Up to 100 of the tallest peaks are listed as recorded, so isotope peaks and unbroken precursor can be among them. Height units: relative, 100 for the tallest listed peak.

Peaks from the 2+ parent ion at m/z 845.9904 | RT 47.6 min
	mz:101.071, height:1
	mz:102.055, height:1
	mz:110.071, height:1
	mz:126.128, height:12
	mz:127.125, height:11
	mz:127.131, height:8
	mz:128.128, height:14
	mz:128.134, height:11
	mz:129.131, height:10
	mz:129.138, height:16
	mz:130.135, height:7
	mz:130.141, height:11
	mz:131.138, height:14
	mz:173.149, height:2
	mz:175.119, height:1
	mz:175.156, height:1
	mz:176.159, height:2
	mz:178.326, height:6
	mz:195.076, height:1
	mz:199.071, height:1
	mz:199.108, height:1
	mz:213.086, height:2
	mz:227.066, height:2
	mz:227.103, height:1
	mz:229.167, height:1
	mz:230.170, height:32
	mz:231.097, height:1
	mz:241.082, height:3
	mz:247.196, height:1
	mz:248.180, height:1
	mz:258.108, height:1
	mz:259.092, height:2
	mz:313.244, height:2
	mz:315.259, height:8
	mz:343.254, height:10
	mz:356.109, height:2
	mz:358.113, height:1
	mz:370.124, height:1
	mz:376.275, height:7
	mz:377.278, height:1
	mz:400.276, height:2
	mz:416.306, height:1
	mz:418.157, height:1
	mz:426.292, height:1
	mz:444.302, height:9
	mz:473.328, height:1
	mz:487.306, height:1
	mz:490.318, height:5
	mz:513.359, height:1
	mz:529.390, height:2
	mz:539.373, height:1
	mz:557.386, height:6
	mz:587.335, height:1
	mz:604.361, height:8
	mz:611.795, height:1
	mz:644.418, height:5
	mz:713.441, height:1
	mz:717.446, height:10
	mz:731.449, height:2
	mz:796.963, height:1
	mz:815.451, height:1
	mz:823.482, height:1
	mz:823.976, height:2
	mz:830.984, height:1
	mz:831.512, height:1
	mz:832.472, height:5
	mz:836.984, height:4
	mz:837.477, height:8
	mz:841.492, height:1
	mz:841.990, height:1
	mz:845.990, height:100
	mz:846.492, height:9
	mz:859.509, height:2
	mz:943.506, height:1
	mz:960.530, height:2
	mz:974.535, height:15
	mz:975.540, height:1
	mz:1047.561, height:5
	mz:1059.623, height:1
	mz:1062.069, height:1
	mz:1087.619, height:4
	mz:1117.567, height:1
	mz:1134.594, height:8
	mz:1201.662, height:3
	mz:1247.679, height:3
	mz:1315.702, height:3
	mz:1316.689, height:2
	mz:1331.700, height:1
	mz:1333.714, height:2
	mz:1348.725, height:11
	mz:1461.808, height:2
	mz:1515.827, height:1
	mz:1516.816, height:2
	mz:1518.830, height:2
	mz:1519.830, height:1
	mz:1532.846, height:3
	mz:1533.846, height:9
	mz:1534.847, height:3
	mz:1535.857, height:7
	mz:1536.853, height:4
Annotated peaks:
- precursor(2+), 845.990
- whole tag, 230.170
- reporter ion, 129.138
- b7, 974.535
- reporter ion, 128.128
- reporter ion, 131.138
- reporter ion, 126.128
- reporter ion, 128.134
- reporter ion, 127.125
- y10, 1348.725
- reporter ion, 130.141
- reporter ion, 129.131
- b1, 343.254
- y4, 717.446
- b2, 444.302
- precursor(2+) iso1, 846.492
- reporter ion, 127.131
- precursor-NH3(2+), 837.477
- y8, 1134.594
- a1, 315.259
- y3, 604.361
- reporter ion, 130.135
- y1, 376.275
- b3, 557.386
- y2, 490.318
- y7, 1047.561
- b4, 644.418
- y5, 832.472
- precursor-H2O(2+), 836.984
- b8, 1087.619
- y9, 1247.679
- b9, 1201.662
- b10, 1315.702
- b6, 859.509
- y6, 960.530
- b5, 731.449
- a3, 529.390
- y8-NH3, 1117.567
- y10-NH3, 1331.700
- a6, 831.512
- y3-NH3, 587.335
- SSQD internal, 418.157
- b2-H2O, 426.292
- a2, 416.306
- y1 iso1, 377.278
- b3-H2O, 539.373
- b6-H2O, 841.492
- imm(Q), 101.071
- b5-H2O, 713.441
- b7 iso1, 975.540
- y6-NH3, 943.506
- y5-NH3, 815.451
- a8, 1059.623
Interpretation: (tmt)-ITLSSQDINNK(tmt) - secure, 99%
Elemental formula: C67[13C]8H129N17[15N]2O24; Monoisotopic mass: 1689.9667 Da; Precursor error: -0.3 ppm; Cleavages seen: 10 of 10; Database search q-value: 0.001; Species: Mus musculus; Observed mass: 1689.966 Da; Specificity: one end was not made by the enzyme; Residues whose order the peaks leave open: none

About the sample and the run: organism=Mus musculus. Sample details: strain: C57BL/6J; material: quadriceps muscle; extract: TiO2 phosphopeptide enrichment (acetyl-lysine flow-through); sex: female; mixed groups: young, aged, aged + Corylin, pooled reference. Proteins were proteolysed with trypsin. Note that the instrument was Orbitrap Fusion Lumos.